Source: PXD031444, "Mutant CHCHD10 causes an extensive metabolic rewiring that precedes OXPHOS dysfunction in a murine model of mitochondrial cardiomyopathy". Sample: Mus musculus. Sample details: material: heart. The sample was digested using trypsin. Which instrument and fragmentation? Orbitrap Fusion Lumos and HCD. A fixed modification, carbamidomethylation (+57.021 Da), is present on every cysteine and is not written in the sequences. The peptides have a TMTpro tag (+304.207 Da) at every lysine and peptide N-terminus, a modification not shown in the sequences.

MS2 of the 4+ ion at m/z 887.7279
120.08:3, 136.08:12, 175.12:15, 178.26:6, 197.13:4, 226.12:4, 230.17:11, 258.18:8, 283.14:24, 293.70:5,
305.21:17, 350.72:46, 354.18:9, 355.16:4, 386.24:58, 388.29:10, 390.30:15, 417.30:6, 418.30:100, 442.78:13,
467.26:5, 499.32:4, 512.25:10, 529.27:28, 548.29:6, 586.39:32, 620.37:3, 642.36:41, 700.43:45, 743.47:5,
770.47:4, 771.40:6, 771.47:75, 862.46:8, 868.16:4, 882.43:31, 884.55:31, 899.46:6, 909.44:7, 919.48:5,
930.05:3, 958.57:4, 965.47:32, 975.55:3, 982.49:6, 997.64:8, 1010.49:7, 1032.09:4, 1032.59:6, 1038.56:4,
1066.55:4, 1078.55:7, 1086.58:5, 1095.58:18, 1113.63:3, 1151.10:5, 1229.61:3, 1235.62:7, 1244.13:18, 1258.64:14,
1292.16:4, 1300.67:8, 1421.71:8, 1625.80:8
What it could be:
#1 LPANALLGEENKGFYYLM(ox)QELPQER - 0.99
Precursor error: +4.1 ppm
Intensity explained: 66%
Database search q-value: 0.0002
Measured neutral mass: 3546.882 Da
Stretches of unproven order: P2-A3, G8-K12, Y16-M18, P22-E24
Matched peaks: imm(F) = 120.08; imm(Y) = 136.08; y1 = 175.12; PQ internal = 226.12; PAN internal = 283.14; tag ion = 305.21; PANA internal = 354.18; PQE internal = 355.16; a1 = 390.30; b1 = 418.30; PANAL internal = 467.26; y4-NH3 = 512.25; y4 = 529.27; b3 = 586.39; y5 = 642.36; b4 = 700.43; a5 = 743.47; y6 = 771.40; b5 = 771.47; y7-NH3 = 882.43; b6 = 884.55; y7 = 899.46; b12²⁺ = 930.05; b13²⁺ = 958.57; y8-CH4SO = 982.49; b7 = 997.64; b14²⁺ = 1032.09; b14²⁺+i = 1032.59; y9-CH4SO = 1095.58; b15²⁺ = 1113.63; y10-CH4SO = 1258.64; y11-CH4SO = 1421.71; y13-CH4SO = 1625.80